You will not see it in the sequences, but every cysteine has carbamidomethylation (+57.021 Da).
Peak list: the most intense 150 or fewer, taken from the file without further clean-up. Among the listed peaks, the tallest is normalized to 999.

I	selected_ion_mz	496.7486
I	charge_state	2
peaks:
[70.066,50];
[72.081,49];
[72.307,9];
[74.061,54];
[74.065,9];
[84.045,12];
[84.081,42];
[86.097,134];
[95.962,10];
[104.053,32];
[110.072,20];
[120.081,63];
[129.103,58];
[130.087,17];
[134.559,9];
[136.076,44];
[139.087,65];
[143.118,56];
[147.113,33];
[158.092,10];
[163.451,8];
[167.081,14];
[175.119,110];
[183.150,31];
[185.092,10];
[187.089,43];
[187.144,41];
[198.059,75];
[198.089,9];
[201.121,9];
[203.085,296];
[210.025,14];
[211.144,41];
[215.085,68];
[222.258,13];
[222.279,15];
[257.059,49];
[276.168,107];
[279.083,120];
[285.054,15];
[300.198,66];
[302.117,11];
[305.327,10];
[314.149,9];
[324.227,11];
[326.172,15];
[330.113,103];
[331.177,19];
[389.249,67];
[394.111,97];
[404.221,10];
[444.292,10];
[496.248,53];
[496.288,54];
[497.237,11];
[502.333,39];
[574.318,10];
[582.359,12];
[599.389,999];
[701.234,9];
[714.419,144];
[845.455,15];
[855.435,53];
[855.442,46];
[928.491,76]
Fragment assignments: {"70.066": "immonium P", "74.061": "immonium T", "86.097": "immonium L/I", "104.053": "immonium M", "158.092": "y1-NH3+", "175.119": "y1+", "183.150": "PL-CO internal", "211.144": "PL internal", "215.085": "b2-CH4SO+", "276.168": "y2+", "279.083": "b2+", "300.198": "y5++", "324.227": "PLI internal", "326.172": "DPL internal", "330.113": "b3-CH4SO+", "389.249": "y3+", "394.111": "b3+", "502.333": "y4+", "582.359": "y5-NH3+", "599.389": "y5+", "714.419": "y6+", "845.455": "y7+"}
Best candidate: M[Oxidation]MDPLITR, probability 95%
Mods: oxidation on M1
Molecular formula: C41H73N11O13S2
Theoretical neutral mass: 991.4831 Da
Error: -0.4 ppm
Intensity explained: 61%
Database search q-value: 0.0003
Measured neutral mass: 991.483 Da
Order not fixed by the main ion series: none

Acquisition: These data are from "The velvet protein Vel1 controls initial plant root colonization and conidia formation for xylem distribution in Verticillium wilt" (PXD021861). The sample was sourced from Verticillium dahliae JR2. Sample details: strain: JR2; material: mycelium; medium: potato dextrose medium; time: 72 h growth; extract: GFP-Trap affinity pull-down. Peptides were produced with trypsin as the protease. Tandem mass spectra were obtained on Q Exactive HF. Peaks come from MaxQuant's processed lists, in which most multiply charged fragments are given as 1+.